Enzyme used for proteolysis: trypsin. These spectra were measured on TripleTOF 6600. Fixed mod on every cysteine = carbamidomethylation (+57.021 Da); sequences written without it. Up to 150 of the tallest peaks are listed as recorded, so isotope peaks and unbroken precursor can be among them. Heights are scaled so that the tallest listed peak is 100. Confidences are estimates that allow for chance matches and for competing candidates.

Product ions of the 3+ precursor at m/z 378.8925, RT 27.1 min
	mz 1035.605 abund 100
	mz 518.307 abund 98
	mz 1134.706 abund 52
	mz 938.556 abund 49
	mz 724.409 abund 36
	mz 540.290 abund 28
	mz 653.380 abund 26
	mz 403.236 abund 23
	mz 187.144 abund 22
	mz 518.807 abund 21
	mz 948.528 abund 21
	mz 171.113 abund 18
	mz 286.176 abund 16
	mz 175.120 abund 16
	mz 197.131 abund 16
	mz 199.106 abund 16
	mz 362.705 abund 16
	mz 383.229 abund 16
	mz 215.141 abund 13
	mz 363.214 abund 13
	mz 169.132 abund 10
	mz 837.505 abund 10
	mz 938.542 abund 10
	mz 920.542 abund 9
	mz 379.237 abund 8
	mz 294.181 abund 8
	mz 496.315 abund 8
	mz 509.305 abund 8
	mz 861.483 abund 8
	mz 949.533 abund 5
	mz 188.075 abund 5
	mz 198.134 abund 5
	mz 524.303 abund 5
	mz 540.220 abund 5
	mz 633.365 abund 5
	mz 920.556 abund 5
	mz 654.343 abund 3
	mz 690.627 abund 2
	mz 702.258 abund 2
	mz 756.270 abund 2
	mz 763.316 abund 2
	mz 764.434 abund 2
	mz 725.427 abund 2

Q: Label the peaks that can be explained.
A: a2 = 169.132, y1 = 175.120, int(TL-CO) = 187.144, b2 = 197.131, b2 iso1 = 198.134, int(TL) = 215.141, y6++ = 362.705, y3 = 403.236, int(PTLAI) = 496.315, y9-H2O++ = 509.305, y9++ = 518.307, y9++ iso1 = 518.807, y4 = 540.290, y5 = 653.380, y6 = 724.409, y7 = 837.505, y8-H2O = 920.542, y8 = 938.542, y9 = 1035.605

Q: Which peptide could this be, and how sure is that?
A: VPTLAIHLDR
P(correct): 99%